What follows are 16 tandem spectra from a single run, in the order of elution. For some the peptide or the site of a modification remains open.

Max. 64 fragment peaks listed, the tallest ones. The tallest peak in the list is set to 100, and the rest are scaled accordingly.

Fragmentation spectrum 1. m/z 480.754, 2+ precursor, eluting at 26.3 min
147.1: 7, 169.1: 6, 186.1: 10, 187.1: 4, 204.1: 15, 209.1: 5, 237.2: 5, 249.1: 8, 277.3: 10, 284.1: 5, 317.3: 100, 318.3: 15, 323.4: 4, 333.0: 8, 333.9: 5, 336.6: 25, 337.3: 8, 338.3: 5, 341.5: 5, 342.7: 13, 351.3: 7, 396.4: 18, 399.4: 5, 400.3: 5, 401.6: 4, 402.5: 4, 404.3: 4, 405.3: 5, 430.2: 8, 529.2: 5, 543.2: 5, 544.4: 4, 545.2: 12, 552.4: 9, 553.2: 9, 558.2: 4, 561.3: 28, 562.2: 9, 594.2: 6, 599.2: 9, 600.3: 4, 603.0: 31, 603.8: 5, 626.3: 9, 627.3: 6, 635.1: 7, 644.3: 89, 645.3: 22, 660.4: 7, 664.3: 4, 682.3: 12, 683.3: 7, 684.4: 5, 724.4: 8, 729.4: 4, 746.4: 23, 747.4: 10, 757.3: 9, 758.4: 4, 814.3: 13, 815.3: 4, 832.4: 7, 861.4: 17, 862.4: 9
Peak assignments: 147.1 = y1 +K, 204.1 = y2 +G, 317.3 = y3 +L, 561.3 = y5 +ED, 746.4 = y6 +K(+57.02), 861.4 = y7 +D, 529.2 = b4, 644.3 = b5 +D, 757.3 = b6 +L, 814.3 = b7 +G, 186.1 = y2-H2O, 543.2 = y5-H2O, 626.3 = b5-H2O, 562.2 = y5 M+1, 645.3 = b5 M+1, 747.4 = y6 M+1, 758.4 = b6 M+1, 815.3 = b7 M+1, 862.4 = y7 M+1
Likeliest peptide: VDK(+57.02)EDLGK (confidence 75%); else something unlisted (confidence 25%)

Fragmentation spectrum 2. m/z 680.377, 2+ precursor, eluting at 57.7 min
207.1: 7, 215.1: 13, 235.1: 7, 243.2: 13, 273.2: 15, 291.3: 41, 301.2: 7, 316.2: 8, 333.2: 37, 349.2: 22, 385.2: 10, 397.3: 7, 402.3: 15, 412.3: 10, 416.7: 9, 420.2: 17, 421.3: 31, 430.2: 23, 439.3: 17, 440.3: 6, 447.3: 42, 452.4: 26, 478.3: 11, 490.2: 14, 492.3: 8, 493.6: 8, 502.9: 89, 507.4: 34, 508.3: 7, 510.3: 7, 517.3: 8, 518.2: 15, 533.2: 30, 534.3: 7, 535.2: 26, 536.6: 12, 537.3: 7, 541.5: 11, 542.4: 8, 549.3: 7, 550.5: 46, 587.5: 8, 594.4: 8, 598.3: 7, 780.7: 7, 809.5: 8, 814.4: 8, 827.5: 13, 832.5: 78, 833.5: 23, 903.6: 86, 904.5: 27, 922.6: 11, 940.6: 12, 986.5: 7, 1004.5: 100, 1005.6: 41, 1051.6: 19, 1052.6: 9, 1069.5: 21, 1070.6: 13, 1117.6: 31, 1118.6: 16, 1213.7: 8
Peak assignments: 291.3 = y3 +SGK, 420.2 = y4 +E, 533.2 = y5 +L, 832.5 = y7 +K(+57.02)N, 416.7 = y7(2+), 903.6 = y8 +A, 452.4 = y8(2+), 1004.5 = y9 +T, 502.9 = y9(2+), 1117.6 = y10 +L, 243.2 = b2 +EI, 827.5 = b7, 940.6 = b8 +L, 1069.5 = b9 +E, 273.2 = y3-H2O, 402.3 = y4-H2O, 814.4 = y7-H2O, 986.5 = y9-H2O, 550.5 = y10-H2O(2+), 439.3 = b4-H2O, 510.3 = b5-H2O, 809.5 = b7-H2O, 922.6 = b8-H2O, 1051.6 = b9-H2O, 215.1 = a2, 440.3 = b4-H2O M+1, 534.3 = y5 M+1, 833.5 = y7 M+1, 904.5 = y8 M+1, 1005.6 = y9 M+1, 1070.6 = b9 M+1, 1118.6 = y10 M+1
Likeliest peptide: EILTAK(+57.02)NLESGK (confidence 75%); else something unlisted (confidence 25%)

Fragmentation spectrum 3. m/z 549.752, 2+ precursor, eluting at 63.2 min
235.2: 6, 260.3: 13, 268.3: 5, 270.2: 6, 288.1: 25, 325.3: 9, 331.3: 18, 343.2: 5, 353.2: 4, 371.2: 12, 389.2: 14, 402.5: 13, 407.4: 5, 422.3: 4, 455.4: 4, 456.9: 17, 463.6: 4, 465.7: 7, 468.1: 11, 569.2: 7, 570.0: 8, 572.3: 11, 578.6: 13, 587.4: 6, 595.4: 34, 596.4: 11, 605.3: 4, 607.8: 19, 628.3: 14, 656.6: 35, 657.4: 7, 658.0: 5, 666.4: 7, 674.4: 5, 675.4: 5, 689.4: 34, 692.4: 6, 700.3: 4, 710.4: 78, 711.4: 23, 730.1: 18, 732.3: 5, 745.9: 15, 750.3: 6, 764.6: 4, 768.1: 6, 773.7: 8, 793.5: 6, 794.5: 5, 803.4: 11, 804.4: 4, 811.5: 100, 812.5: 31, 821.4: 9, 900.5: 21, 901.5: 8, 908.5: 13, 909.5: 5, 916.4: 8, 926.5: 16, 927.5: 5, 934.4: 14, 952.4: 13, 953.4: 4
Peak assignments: 260.3 = y2 +LK, 331.3 = y3 +A, 595.4 = y5 +TY, 710.4 = y6 +D, 811.5 = y7 +T, 926.5 = y8 +D, 288.1 = b3 +GN(+0.98)D, 389.2 = b4 +T, 605.3 = b6 +DT, 952.4 = b9 +YAL, 692.4 = y6-H2O, 793.5 = y7-H2O, 908.5 = y8-H2O, 270.2 = b3-H2O, 371.2 = b4-H2O, 750.3 = b7-H2O, 821.4 = b8-H2O, 934.4 = b9-H2O, 596.4 = y5 M+1, 711.4 = y6 M+1, 812.5 = y7 M+1, 927.5 = y8 M+1, 953.4 = b9 M+1
Likeliest peptide: GN(+0.98)DTDTYALK (confidence 90%)

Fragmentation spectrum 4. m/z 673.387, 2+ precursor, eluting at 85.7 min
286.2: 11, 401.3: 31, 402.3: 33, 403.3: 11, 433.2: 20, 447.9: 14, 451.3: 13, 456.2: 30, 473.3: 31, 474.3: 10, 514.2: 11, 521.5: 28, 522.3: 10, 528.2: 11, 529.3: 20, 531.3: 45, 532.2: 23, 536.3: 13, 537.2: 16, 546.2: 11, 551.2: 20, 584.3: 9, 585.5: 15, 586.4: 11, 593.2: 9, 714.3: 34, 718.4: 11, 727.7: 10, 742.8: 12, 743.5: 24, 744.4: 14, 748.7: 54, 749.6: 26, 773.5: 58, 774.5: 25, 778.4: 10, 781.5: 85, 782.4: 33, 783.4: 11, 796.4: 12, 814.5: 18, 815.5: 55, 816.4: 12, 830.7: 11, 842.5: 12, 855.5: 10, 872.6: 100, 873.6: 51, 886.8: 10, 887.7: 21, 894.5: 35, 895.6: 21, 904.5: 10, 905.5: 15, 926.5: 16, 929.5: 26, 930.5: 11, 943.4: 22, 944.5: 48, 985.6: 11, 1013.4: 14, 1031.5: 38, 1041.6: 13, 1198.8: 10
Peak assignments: 531.3 = y5, 773.5 = y8 +NGA, 872.6 = y9 +V, 985.6 = y10 +I, 473.3 = b5, 743.5 = b8 +VNG, 814.5 = b9 +A, 1198.8 = b13, 855.5 = y9-NH3, 456.2 = b5-NH3, 796.4 = b9-H2O, 474.3 = b5 M+1, 744.4 = b8 M+1, 774.5 = y8 M+1, 873.6 = y9 M+1
Likeliest peptide: SSANIVNGATAVIK at M+1 (confidence 85%); else something unlisted (confidence 15%)

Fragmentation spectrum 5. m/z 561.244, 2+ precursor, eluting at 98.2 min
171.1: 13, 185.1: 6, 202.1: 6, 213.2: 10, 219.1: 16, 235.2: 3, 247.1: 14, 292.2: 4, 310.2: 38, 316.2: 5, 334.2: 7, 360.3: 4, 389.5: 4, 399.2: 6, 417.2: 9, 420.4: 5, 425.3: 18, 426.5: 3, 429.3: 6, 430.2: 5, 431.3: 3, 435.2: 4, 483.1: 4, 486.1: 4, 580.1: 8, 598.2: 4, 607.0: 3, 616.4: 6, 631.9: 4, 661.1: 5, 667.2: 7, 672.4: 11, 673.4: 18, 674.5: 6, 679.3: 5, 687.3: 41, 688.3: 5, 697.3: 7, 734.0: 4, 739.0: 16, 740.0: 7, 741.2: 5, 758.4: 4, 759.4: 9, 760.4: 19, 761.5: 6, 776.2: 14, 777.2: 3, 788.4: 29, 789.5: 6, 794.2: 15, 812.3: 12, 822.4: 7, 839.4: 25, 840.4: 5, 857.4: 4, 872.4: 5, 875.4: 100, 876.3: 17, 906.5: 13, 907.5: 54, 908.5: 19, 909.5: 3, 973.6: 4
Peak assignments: 310.2 = y2 +YK, 425.3 = y3 +D, 687.3 = y5 +YV, 788.4 = y6 +T, 875.4 = y7 +S, 247.1 = b2 +N(+0.98)M, 334.2 = b3 +S, 435.2 = b4 +T, 598.2 = b5 +Y, 697.3 = b6 +V, 812.3 = b7 +D, 292.2 = y2-H2O, 857.4 = y7-H2O, 316.2 = b3-H2O, 417.2 = b4-H2O, 580.1 = b5-H2O, 679.3 = b6-H2O, 794.2 = b7-H2O, 219.1 = a2, 426.5 = y3 M+1, 688.3 = y5 M+1, 789.5 = y6 M+1, 876.3 = y7 M+1
Likeliest peptide: N(+0.98)MSTYVDYK (confidence 99%)

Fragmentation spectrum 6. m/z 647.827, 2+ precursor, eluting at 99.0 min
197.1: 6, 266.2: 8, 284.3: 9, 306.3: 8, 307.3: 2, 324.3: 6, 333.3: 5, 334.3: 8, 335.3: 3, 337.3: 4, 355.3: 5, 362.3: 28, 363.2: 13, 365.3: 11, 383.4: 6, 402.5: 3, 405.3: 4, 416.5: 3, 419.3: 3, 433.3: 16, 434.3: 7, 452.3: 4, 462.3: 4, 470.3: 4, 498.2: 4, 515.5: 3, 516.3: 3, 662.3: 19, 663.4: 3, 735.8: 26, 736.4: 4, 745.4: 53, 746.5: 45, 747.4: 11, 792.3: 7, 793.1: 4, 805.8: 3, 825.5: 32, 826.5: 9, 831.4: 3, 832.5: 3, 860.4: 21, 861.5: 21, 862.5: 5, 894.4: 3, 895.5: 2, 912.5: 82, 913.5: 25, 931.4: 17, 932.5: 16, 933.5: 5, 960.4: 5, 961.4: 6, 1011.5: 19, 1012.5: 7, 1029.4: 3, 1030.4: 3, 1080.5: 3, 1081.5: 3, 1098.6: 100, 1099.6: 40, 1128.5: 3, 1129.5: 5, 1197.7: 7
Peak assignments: 306.3 = y2 +MR, 419.3 = y3 +L, 662.3 = y5 +EN, 825.5 = y6 +Y, 912.5 = y7 +S, 1011.5 = y8 +V, 1098.6 = y9 +S, 1197.7 = y10 +V, 197.1 = b2 +PV, 284.3 = b3 +S, 383.4 = b4 +V, 470.3 = b5 +S, 516.3 = y4-NH3, 894.4 = y7-H2O, 1080.5 = y9-H2O, 1081.5 = y9-NH3, 266.2 = b3-H2O, 365.3 = b4-H2O, 452.3 = b5-H2O, 355.3 = a4, 663.4 = y5 M+1, 826.5 = y6 M+1, 913.5 = y7 M+1, 1012.5 = y8 M+1, 1099.6 = y9 M+1
Likeliest peptide: PVSVSYENLMR (confidence 99%)

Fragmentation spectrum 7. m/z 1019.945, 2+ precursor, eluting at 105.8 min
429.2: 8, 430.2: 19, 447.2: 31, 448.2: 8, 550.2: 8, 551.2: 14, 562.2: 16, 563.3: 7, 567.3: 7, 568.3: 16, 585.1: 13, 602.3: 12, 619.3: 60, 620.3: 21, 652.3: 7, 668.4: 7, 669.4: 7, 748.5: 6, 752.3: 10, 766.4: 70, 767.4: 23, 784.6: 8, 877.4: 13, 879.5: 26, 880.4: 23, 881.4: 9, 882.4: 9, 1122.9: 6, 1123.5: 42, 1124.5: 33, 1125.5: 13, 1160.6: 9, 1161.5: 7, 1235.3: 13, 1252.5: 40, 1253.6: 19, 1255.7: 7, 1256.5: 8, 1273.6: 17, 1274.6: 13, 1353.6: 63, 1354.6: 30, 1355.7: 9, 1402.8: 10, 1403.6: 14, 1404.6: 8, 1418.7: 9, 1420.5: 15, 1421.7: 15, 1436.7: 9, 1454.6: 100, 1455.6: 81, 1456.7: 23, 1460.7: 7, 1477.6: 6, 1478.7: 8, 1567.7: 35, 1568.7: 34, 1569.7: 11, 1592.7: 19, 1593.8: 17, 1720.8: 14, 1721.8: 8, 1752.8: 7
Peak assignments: 447.2 = y4, 562.2 = y5 +N(+0.98), 619.3 = y6 +G, 766.4 = y7 +F, 879.5 = y8 +L, 1123.5 = y10 +DE, 1252.5 = y11 +E, 1353.6 = y12 +T, 1454.6 = y13 +T, 1567.7 = y14 +I, 784.6 = y14(2+), 1752.8 = y16 +GQ, 1160.6 = b11, 1273.6 = b12 +L, 1420.5 = b13 +F, 1477.6 = b14 +G, 1592.7 = b15 +N(+0.98), 1720.8 = b16 +Q, 429.2 = y4-H2O, 430.2 = y4-NH3, 602.3 = y6-NH3, 748.5 = y7-H2O, 1436.7 = y13-H2O, 567.3 = b6-H2O, 568.3 = b6-NH3, 668.4 = b7-H2O, 669.4 = b7-NH3, 1255.7 = b12-H2O, 1256.5 = b12-NH3, 1403.6 = b13-NH3, 1460.7 = b14-NH3, 448.2 = y4 M+1, 563.3 = y5 M+1, 620.3 = y6 M+1, 767.4 = y7 M+1, 1124.5 = y10 M+1, 1161.5 = b11 M+1, 1253.6 = y11 M+1, 1274.6 = b12 M+1, 1354.6 = y12 M+1, 1404.6 = b13-NH3 M+1, 1421.7 = b13 M+1, 1455.6 = y13 M+1, 1568.7 = y14 M+1, 1593.8 = b15 M+1, 1721.8 = b16 M+1
Likeliest peptide: NGDGQITTEDELFGN(+0.98)QGDK (confidence 95%)

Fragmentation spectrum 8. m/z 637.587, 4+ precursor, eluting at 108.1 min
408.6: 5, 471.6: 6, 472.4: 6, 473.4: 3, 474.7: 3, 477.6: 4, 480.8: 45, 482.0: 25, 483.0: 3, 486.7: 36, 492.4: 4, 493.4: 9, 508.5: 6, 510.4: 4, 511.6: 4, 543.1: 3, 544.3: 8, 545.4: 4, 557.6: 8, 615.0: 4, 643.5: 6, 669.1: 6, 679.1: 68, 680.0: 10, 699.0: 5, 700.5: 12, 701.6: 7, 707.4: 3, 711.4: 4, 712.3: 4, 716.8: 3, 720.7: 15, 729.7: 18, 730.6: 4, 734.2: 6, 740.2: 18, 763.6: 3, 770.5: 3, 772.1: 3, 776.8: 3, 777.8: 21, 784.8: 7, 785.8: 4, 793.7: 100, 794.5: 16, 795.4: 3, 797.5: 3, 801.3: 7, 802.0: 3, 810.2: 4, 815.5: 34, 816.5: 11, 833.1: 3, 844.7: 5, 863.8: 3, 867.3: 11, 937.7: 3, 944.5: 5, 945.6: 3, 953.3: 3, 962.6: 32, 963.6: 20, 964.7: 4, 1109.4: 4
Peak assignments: 544.3 = y5, 643.5 = y6 +V, 700.5 = y7 +G, 815.5 = y8 +N(+0.98), 962.6 = y9 +F, 493.4 = b8(2+), 615.0 = b11(2+) +VSG, 679.1 = b12(2+) +Q, 729.7 = b13(2+) +T, 486.7 = b13(3+), 793.7 = b14(2+) +Q, 867.3 = b15(2+) +F, 740.2 = b20(3+), 777.8 = b21(3+) +L, 720.7 = b13-H2O(2+), 701.6 = y7 M+1, 816.5 = y8 M+1, 963.6 = y9 M+1
Likeliest peptide: SRLDEIDRVSGQTQFN(+0.98)GVNVLAK (confidence 90%)

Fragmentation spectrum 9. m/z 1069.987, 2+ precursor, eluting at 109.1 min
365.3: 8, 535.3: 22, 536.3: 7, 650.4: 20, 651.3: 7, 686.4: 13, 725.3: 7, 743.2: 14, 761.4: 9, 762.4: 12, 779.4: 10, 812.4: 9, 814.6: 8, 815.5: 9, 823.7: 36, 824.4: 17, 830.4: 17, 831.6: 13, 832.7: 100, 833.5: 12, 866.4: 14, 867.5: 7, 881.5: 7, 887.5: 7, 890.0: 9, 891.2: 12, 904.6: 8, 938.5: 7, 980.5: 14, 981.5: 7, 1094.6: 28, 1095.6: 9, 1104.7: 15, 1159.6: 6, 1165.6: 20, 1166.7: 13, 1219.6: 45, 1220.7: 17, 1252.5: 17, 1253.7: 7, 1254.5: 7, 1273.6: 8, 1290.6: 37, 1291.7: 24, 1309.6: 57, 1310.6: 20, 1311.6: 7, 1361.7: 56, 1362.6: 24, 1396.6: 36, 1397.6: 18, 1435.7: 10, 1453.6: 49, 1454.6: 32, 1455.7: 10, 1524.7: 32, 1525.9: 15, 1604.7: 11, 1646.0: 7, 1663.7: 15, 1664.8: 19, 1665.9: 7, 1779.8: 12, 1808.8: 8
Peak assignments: 365.3 = y3 +FAK, 535.3 = y5 +GL, 650.4 = y6 +N(+0.98), 779.4 = y7 +E, 866.4 = y8 +S, 980.5 = y9 +N, 1094.6 = y10 +N, 1165.6 = y11 +A, 1252.5 = y12 +S, 1309.6 = y13 +G, 1396.6 = y14 +S, 1453.6 = y15 +G, 1663.7 = y17 +PL, 832.7 = y17(2+), 890.0 = y18(2+) +D, 686.4 = b6, 830.4 = b8 +GS, 887.5 = b9 +G, 1159.6 = b12 +SAN, 1273.6 = b13 +N, 1604.7 = b16 +SEN(+0.98), 761.4 = y7-H2O, 762.4 = y7-NH3, 1435.7 = y15-H2O, 1646.0 = y17-H2O, 725.3 = b7-H2O, 812.4 = b8-H2O, 536.3 = y5 M+1, 651.3 = y6 M+1, 867.5 = y8 M+1, 981.5 = y9 M+1, 1095.6 = y10 M+1, 1166.7 = y11 M+1, 1253.7 = y12 M+1, 1310.6 = y13 M+1, 1397.6 = y14 M+1, 1454.6 = y15 M+1, 1664.8 = y17 M+1
Likeliest peptide: TVC(+57.02)DPLGSGSANNSEN(+0.98)GLFAK (confidence 98%)

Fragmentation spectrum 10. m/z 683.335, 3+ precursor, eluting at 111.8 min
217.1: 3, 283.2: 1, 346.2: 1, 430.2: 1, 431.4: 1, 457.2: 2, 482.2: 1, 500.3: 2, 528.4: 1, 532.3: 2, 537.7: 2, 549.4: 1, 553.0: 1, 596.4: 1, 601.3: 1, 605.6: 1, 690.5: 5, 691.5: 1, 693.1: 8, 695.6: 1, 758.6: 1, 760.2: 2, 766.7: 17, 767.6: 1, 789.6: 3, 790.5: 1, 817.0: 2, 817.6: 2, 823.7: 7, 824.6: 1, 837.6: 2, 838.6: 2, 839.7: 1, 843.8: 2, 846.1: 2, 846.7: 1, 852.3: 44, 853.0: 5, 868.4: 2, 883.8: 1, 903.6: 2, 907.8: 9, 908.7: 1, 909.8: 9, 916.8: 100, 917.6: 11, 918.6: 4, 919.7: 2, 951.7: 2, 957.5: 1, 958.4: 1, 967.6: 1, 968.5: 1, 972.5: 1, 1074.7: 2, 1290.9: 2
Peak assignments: 690.5 = y6, 789.6 = y7 +V, 1074.7 = y10 +GVE, 693.1 = y12(2+) +FY, 766.7 = y13(2+) +F, 823.7 = y14(2+) +N, 852.3 = y15(2+) +G, 916.8 = y16(2+) +E, 217.1 = b2 +SE, 907.8 = y16-H2O(2+) or y16-NH3(2+), 691.5 = y6 M+1, 790.5 = y7 M+1
Likeliest peptide: SEEGNFFYGVEVASTK(+57.02)VK (confidence 70%); else something unlisted (confidence 30%)

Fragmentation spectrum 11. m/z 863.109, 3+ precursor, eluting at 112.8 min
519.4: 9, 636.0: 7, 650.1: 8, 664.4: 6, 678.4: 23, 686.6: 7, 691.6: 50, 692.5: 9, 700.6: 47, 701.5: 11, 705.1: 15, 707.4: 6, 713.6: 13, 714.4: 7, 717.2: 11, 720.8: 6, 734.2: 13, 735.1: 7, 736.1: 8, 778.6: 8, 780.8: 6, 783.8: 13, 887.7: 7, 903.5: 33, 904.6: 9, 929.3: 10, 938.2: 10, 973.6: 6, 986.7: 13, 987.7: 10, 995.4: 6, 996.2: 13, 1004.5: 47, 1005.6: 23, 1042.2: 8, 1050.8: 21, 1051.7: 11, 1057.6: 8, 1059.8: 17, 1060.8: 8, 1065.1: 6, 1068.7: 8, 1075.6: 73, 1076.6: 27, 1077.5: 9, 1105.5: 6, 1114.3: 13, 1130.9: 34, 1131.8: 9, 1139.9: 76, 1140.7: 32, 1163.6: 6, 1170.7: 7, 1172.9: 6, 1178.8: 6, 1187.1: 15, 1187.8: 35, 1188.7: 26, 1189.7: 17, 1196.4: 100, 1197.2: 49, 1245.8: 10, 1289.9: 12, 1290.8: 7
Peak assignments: 519.4 = y5, 903.5 = y9, 1004.5 = y10 +T, 1075.6 = y11 +A, 1289.9 = y13 +TI, 938.2 = y18(2+), 1059.8 = y20(2+) +QD, 1139.9 = y21(2+) +C(+57.02), 1196.4 = y22(2+) +I, 1245.8 = y23(2+) +V, 973.6 = b8, 650.1 = b11(2+) +TSH, 700.6 = b12(2+) +T, 1170.7 = y12-H2O, 691.6 = b12-H2O(2+), 986.7 = y19-H2O(2+) or y10-H2O, 904.6 = y9 M+1, 1005.6 = y10 M+1, 1076.6 = y11 M+1, 1290.8 = y13 M+1
Likeliest peptide: PVIC(+57.02)QDFITSHTIATSPTVSVGEK (confidence 99%)

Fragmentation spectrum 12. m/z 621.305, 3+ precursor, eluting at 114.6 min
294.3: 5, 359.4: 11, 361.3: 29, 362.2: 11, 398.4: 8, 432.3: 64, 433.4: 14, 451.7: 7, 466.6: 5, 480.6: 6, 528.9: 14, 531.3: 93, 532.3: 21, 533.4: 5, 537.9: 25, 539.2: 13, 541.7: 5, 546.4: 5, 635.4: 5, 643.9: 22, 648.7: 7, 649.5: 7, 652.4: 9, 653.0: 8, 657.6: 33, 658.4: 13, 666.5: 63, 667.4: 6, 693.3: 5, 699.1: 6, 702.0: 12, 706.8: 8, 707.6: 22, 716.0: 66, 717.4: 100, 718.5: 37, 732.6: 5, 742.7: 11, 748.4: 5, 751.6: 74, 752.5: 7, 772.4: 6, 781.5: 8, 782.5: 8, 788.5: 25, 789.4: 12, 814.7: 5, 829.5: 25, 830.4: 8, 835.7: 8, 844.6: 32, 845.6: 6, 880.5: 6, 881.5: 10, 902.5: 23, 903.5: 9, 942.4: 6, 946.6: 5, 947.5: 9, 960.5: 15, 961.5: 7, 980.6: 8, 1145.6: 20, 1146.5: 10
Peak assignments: 361.3 = y2 +WR, 432.3 = y3 +A, 531.3 = y4 +V, 717.4 = y5 +W, 359.4 = y5(2+), 788.5 = y6 +A, 902.5 = y7 +N, 732.6 = y13(2+), 772.4 = b7, 829.5 = b8 +G, 960.5 = b9 +M, 537.9 = b10(2+) +N, 1145.6 = b11 +A, 666.5 = b12(2+) +W, 716.0 = b13(2+) +V, 751.6 = b14(2+) +A, 844.6 = b15(2+) +W, 528.9 = b10-H2O(2+), 657.6 = b12-H2O(2+), 433.4 = y3 M+1, 532.3 = y4 M+1, 718.5 = y5 M+1, 789.4 = y6 M+1, 830.4 = b8 M+1, 903.5 = y7 M+1, 961.5 = b9 M+1, 1146.5 = b11 M+1
Likeliest peptide: K(+58.01)IVSDGNGMNAWVAWR (confidence 70%); else something unlisted (confidence 30%)

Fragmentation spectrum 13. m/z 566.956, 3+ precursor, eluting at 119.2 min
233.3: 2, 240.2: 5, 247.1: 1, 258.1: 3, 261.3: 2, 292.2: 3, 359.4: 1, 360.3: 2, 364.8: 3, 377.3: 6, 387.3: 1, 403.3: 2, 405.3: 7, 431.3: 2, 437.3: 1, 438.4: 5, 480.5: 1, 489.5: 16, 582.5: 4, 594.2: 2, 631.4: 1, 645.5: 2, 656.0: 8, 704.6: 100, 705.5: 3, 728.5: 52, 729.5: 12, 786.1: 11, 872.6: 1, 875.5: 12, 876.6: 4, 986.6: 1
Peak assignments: 489.5 = y7(2+), 582.5 = y9(2+) +AD, 656.0 = y10(2+) +F, 704.6 = y11(2+) +P, 786.1 = y12(2+) +Y, 292.2 = b3 +GAY
Likeliest peptide: GAYPFADFK(+57.02)EIIDR (confidence 60%); else something unlisted (confidence 40%)

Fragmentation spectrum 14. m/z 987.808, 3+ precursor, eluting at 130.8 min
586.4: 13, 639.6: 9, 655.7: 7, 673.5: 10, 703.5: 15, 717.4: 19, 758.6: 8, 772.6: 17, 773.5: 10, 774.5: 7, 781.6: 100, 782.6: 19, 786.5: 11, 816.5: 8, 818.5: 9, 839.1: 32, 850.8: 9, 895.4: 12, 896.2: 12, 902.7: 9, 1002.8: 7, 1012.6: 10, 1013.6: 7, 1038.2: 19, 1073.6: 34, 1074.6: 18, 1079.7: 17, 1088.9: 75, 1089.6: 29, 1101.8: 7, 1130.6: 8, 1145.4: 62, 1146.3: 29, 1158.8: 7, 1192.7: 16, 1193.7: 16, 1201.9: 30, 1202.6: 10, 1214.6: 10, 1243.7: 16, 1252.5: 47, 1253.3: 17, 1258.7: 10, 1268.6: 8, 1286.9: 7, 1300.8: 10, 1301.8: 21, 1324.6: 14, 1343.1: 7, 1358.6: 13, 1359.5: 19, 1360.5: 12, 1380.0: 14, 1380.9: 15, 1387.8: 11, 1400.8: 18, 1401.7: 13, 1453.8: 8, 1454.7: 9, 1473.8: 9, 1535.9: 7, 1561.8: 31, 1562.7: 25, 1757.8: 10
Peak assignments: 703.5 = y7, 818.5 = y8 +D, 1012.6 = y10 +GH, 1214.6 = y12 +SD, 1561.8 = y15 +PYS, 781.6 = y15(2+), 839.1 = y16(2+) +D, 895.4 = y17(2+) +L, 1038.2 = y20(2+) +DVA, 1088.9 = y21(2+) +T, 1145.4 = y22(2+) +I, 1201.9 = y23(2+) +L, 1252.5 = y24(2+) +T, 1359.5 = y26(2+) +DV, 673.5 = b6, 786.5 = b7 +I, 1002.8 = b9 +TD, 1101.8 = b10 +V, 1400.8 = b13 +ALD, 1158.8 = b22(2+), 1380.0 = b26(2+), 772.6 = y15-H2O(2+), 1079.7 = y21-H2O(2+), 1192.7 = y23-H2O(2+), 758.6 = a7, 1073.6 = a10, 1301.8 = y13 or y25(2+), 1013.6 = y10 M+1, 1401.7 = b13 M+1, 1562.7 = y15 M+1
Likeliest peptide: FPDVTLITDVALDPYSSDGHDGVVEN(+0.98)GK (confidence 90%)

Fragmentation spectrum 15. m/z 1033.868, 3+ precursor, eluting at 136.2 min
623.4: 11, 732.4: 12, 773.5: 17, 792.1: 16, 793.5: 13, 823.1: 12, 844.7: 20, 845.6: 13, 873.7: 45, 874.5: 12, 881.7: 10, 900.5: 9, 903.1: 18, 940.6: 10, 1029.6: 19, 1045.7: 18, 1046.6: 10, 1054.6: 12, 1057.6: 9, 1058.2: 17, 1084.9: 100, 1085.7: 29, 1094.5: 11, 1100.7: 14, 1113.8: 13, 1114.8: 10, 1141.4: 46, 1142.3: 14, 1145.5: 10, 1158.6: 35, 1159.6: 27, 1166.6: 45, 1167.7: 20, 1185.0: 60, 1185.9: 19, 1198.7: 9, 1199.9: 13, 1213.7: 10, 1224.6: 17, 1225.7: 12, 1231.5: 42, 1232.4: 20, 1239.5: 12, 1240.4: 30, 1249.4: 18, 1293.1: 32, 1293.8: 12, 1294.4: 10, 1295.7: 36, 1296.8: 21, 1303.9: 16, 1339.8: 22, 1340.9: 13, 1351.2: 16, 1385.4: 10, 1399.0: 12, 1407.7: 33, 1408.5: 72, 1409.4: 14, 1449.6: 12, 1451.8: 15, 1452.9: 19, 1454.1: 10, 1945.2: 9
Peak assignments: 773.5 = y6, 1029.6 = y9 +NAA, 1166.6 = y10 +H, 1295.7 = y11 +E, 1451.8 = y13 +GV, 792.1 = y14(2+) +M, 873.7 = y15(2+) +Y, 1084.9 = y19(2+), 1141.4 = y20(2+) +L, 1185.0 = y21(2+) +S, 1249.4 = y22(2+) +E, 1293.1 = y23(2+) +S, 1407.7 = y25(2+) +DD, 732.4 = b6, 1045.7 = b9 +SLL, 1158.6 = b10 +L, 903.1 = b16(2+), 1240.4 = y22-H2O(2+), 1198.7 = b22-H2O(2+), 1046.6 = b9 M+1, 1159.6 = b10 M+1, 1167.7 = y10 M+1, 1296.8 = y11 M+1
Likeliest peptide: VK(+58.01)DDSESLLLPVYMGVEHNAASWLVLR (confidence 70%); else something unlisted (confidence 30%)

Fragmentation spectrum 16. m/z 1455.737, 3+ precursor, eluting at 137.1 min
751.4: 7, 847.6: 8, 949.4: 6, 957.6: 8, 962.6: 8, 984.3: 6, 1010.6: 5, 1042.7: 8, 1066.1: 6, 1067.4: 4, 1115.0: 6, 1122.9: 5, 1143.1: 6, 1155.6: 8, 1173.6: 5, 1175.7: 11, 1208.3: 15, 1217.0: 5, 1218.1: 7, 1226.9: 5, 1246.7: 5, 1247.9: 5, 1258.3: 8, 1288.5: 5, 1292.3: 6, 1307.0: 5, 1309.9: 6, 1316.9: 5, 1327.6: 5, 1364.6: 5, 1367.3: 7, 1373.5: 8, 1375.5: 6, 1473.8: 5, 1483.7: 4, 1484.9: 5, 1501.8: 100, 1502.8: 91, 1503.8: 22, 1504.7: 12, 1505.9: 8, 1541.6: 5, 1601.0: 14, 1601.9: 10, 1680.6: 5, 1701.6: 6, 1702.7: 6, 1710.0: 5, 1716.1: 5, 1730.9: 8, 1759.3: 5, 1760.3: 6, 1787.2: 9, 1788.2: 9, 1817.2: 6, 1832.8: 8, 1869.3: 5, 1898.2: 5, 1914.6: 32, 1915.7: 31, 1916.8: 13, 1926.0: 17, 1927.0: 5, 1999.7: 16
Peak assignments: 847.6 = y7, 962.6 = y8 +D, 1175.7 = y10 +NV, 1246.7 = y11 +A, 1501.8 = y14 +PGT, 1601.0 = y15 +V, 957.6 = y18(2+) +PSE, 1208.3 = y23(2+), 1787.2 = y33(2+), 1155.6 = b10, 1701.6 = b32(2+), 1484.9 = y14-NH3, 1373.5 = b25-H2O(2+) or y26-NH3(2+), 1502.8 = y14 M+1, 1601.9 = y15 M+1
Likeliest peptide: FNTINTVSYDHPDPSIFTVLTSPSEVPGTANVDFAIFPPR at M+2 (confidence 80%); else something unlisted (confidence 20%)

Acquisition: Conditions of this sample: organism: Bdellovibrio bacteriovorus; material: cells; extract: sucrose gradient top fraction (soluble cytosolic proteins); method: LTQ Orbitrap Velos, CID, 120 min stepped gradient. Proteolysis was carried out with trypsin. The method of fragmentation was CID. Fragment masses are of low resolution, good to about 0.5 m/z.